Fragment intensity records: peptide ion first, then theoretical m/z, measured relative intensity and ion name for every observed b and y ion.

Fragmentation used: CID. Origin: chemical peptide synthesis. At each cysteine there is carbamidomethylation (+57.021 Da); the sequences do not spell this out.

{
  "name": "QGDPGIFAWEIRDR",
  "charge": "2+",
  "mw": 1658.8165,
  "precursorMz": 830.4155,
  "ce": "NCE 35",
  "mz_values": [1531.765,1485.712,1370.685,1359.717,1262.664,1214.584,1205.643,1101.500,1092.558,972.457,945.490,874.453,786.378,766.386,743.360,737.875,715.341,688.374,685.846,680.362,603.325,568.273,559.331,546.783,473.249,455.188,446.247,398.167,301.114,290.146],
  "intensity_values": [1,12,1,1,1,1,1,4,3,1,2,2,6,7,1,11,3,8,1,1000,3,2,6,3,1,1,1,1,1,1],
  "ann": ["y13","b13","b12","y11","y10","b11","y9","b10","y8","b9","y7","y6","b8","y13(2+)","b13(2+)","y12(2+)","b7","y5","b12(2+)","y11(2+)","y9(2+)","b6","y4","y8(2+)","y7(2+)","b5","y3","b4","b3","y2"]
}

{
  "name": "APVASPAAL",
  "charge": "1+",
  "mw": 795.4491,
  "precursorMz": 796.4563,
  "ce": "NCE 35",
  "mz_values": [725.419,665.362,628.366,594.325,529.298,523.287,458.261,426.235,371.229,339.203,274.176,268.166],
  "intensity_values": [43,1000,22,309,109,96,250,448,603,47,7,86],
  "ann": ["y8","b8","y7","b7","y6","b6","y5","b5","y4","b4","y3","b3"]
}

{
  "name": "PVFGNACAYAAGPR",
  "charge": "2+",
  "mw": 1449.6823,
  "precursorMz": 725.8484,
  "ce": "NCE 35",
  "mz_values": [1353.637,1276.578,1254.568,1179.525,1122.504,1107.500,1051.467,1050.479,980.429,936.436,865.398,817.366,746.329,705.368,677.322,634.331,627.788,586.298,554.254,525.743,515.261,471.267,433.203,401.218,400.230,353.188,344.197,329.193,272.172],
  "intensity_values": [23,9,738,25,136,604,172,272,88,456,1000,65,39,362,67,328,826,163,17,29,78,377,9,89,200,1,107,246,46],
  "ann": ["y13","b13","y12","b12","b11","y11","b10","y10","b9","y9","y8","b8","b7","y7","y13(2+)","y6","y12(2+)","b6","y11(2+)","y10(2+)","b5","y5","y8(2+)","b4","y4","y7(2+)","b3","y3","y2"]
}

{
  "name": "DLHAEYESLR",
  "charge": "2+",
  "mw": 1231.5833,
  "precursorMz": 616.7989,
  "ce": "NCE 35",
  "mz_values": [1117.564,1058.479,1004.480,945.395,867.421,858.363,796.384,729.320,667.341,566.257,559.285,529.743,504.278,502.743,473.201,437.214,434.214,398.695,375.235,366.177,365.164,288.203,229.118,175.119],
  "intensity_values": [1,6,36,7,508,34,267,24,143,76,257,2,60,1000,3,65,1,1,55,176,1,8,3,3],
  "ann": ["y9","b9","y8","b8","y7","b7","y6","b6","y5","b5","y9(2+)","b9(2+)","y4","y8(2+)","b8(2+)","b4","y7(2+)","y6(2+)","y3","b3","b6(2+)","y2","b2","y1"]
}

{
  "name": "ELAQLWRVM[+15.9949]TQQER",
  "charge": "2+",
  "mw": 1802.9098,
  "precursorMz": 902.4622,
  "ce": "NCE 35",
  "mz_values": [1629.805,1500.763,1372.704,1362.695,1249.611,1244.646,1143.598,1063.531,996.562,907.430,897.494,815.406,808.362,781.399,750.885,741.393,686.856,681.851,661.326,625.309,572.303,560.279,555.314,532.269,454.219,449.251,442.230,432.220,314.171,304.162],
  "intensity_values": [1000,169,231,5,47,248,364,53,496,54,26,77,304,179,20,297,27,154,501,125,49,407,132,69,101,28,104,159,66,83],
  "ann": ["b13","b12","b11","y10","y9","b10","b9","y8","b8","y7","b7","b13(2+)","y6","y12(2+)","b12(2+)","b6","b11(2+)","y10(2+)","y5","y9(2+)","b9(2+)","y4","b5","y8(2+)","y7(2+)","b7(2+)","b4","y3","b3","y2"]
}

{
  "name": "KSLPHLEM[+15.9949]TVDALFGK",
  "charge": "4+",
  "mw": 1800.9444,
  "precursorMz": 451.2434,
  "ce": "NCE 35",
  "mz_values": [850.467,828.427,805.457,793.916,749.419,737.374,726.382,676.414,669.840,650.351,634.321,620.318,576.808,563.330,558.624,552.620,535.324,529.613,527.273,499.255,476.750,464.287,459.567,425.737,423.217,403.232,384.874,375.213,351.203,329.218,325.679,318.169,282.169,269.157,268.166,232.647,226.143,216.134,204.134,176.105,165.113,147.113],
  "intensity_values": [1,2,12,1,5,10,11,8,51,934,85,51,102,77,15,35,107,29,167,7,17,61,31,60,304,19,1000,23,174,4,93,9,5,6,25,10,8,3,17,6,6,12],
  "ann": ["y8","b15(2+)","b7","y14(2+)","y7","y13(2+)","b13(2+)","b6","b12(2+)","y6","b11(2+)","y11(2+)","b10(2+)","b5","y15(3+)","b15(3+)","y5","y14(3+)","b9(2+)","y9(2+)","b8(2+)","y4","y12(3+)","y8(2+)","b11(3+)","b7(2+)","b10(3+)","y7(2+)","y3","b3","y6(2+)","b8(3+)","b5(2+)","b7(3+)","y5(2+)","y4(2+)","b6(3+)","b2","y2","y3(2+)","b3(2+)","y1"]
}

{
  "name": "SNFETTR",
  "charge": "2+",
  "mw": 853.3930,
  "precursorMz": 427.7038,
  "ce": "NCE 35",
  "mz_values": [767.368,680.289,653.325,579.241,506.257,478.193,384.188,377.214,349.151,327.166,276.167,202.082,175.119],
  "intensity_values": [11,10,1000,22,425,81,151,486,227,148,84,478,110],
  "ann": ["y6","b6","y5","b5","y4","b4","y6(2+)","y3","b3","y5(2+)","y2","b2","y1"]
}